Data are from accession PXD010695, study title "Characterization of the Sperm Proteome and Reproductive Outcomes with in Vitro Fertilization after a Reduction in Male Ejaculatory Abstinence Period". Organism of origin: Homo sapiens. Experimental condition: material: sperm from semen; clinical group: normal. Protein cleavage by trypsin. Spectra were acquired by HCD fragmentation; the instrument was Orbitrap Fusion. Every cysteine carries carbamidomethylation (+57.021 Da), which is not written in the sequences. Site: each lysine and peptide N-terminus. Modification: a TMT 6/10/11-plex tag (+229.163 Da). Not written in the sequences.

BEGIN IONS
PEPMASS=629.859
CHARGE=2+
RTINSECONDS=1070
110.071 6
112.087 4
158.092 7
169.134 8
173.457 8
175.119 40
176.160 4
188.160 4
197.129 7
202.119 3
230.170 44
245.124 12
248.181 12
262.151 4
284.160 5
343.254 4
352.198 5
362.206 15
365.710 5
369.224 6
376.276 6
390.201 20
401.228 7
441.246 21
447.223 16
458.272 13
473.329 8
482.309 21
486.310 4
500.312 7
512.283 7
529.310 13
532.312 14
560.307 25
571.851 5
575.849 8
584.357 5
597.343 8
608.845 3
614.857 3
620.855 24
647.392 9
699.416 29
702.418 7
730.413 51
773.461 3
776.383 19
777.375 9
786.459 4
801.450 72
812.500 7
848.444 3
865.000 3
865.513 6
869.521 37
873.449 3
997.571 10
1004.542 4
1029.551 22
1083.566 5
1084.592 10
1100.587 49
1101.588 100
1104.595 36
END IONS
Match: CGIAVAPVSR (near certain, 99%)
Modifications: only the fixed ones
Theoretical neutral mass: 1257.7066 Da
Cleavages seen: 7 of 9
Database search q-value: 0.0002
Protein: Dipeptidyl peptidase 4 (DPP4, P27487)
Position in protein: 649-658
Observed mass: 1257.703 Da
Stretches of unproven order: A4-V5, P7-V8
Assignments: immonium R-NH3 at 112.087, y1-NH3 at 158.092, PV-CO internal at 169.134, y1 at 175.119, PV internal at 197.129, whole tag at 230.170, y2-NH3 at 245.124, y2 at 262.151, PVS internal at 284.160, a1 at 362.206, b1 at 390.201, y4-NH3 at 441.246, b2 at 447.223, y4 at 458.272, y5-NH3 at 512.283, y5 at 529.310, a3 at 532.312, b3 at 560.307, parent-H2O^2 at 620.855, y7 at 699.416, a5 at 702.418, b5 at 730.413, b6 at 801.450, y8 at 812.500, y9 at 869.521, b8 at 997.571